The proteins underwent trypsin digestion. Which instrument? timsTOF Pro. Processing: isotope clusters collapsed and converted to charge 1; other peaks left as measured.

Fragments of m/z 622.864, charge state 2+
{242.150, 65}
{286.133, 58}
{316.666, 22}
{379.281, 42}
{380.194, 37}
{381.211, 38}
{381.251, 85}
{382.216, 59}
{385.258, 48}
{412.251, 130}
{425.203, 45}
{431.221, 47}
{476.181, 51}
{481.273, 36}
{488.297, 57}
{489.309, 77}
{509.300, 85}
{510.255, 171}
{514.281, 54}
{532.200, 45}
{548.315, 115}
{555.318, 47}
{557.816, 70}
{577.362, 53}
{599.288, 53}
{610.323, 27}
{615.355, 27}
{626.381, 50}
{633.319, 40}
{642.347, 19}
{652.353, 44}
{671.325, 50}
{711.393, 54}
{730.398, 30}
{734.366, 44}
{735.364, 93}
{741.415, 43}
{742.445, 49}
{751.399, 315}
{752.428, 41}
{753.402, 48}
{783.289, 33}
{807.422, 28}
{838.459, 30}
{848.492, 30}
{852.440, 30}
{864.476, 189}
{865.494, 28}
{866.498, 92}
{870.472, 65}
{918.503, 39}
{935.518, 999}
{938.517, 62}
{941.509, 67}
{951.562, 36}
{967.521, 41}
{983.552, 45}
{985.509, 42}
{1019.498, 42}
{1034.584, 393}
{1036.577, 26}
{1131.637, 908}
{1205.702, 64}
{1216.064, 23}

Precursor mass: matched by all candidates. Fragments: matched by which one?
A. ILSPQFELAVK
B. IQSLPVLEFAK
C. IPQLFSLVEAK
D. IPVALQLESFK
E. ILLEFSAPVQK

Selected: D, IPVALQLESFK. b and y ions matched: 1 for A, 2 for B, 2 for C, 9 for D and 1 for E.

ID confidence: almost certain
Fragment ions:
* 242.150 = internal LQ
* 381.211 = y3+
* 381.251 = b4+
* 510.255 = y4+
* 557.816 = y10-NH3++
* 734.366 = y6-NH3+
* 751.399 = y6+
* 864.476 = y7+
* 918.503 = y8-NH3+
* 935.518 = y8+
* 951.562 = b9+
* 1034.584 = y9+
* 1131.637 = y10+